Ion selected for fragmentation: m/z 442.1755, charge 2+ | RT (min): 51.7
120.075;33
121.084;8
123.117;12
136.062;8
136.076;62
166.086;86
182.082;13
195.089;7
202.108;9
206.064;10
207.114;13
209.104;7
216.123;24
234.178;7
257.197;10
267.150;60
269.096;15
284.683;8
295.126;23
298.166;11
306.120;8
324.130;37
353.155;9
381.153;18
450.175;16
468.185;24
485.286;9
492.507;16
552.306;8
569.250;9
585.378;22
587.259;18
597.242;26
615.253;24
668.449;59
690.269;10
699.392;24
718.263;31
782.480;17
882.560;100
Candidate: DAHGSFCF
P(correct): 0.99
Not ruled out: none close
PTMs: none | Chemical formula: C39H50N10O12S | Precursor error: +3.9 ppm | Share of listed intensity explained: 35% | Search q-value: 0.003 | Observed mass: 882.336 Da | Order not shown by the fragments: D1-H3
Peak identities:
120.075;33 "none"
121.084;8 "none"
123.117;12 "none"
136.062;8 "none"
136.076;62 "none"
166.086;86 "y(1)"
182.082;13 "none"
195.089;7 "none"
202.108;9 "none"
206.064;10 "none"
207.114;13 "none"
209.104;7 "none"
216.123;24 "none"
234.178;7 "none"
257.197;10 "none"
267.150;60 "none"
269.096;15 "y(2)"
284.683;8 "none"
295.126;23 "none"
298.166;11 "none"
306.120;8 "b(3)-H2O"
324.130;37 "b(3)"
353.155;9 "a(4)"
381.153;18 "b(4)"
450.175;16 "b(5)-H2O"
468.185;24 "b(5)"
485.286;9 "none"
492.507;16 "none"
552.306;8 "none"
569.250;9 "none"
585.378;22 "none"
587.259;18 "a(6)"
597.242;26 "b(6)-H2O"
615.253;24 "b(6)"
668.449;59 "none"
690.269;10 "a(7)"
699.392;24 "none"
718.263;31 "b(7)"
782.480;17 "none"
882.560;100 "none"

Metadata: The sample originates from Homo sapiens. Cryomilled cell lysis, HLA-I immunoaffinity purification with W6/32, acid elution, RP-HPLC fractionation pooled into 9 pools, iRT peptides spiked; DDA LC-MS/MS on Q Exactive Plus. Sample details: strain: C1R.B*35:01; material: B-lymphoblastoid cells; genotype: transfected with HLA-B*35:01; treatment: uninfected; extract: HLA class I peptides immunopurified with W6/32 antibody; fraction: pool 2. These are peptides measured without any protease digest.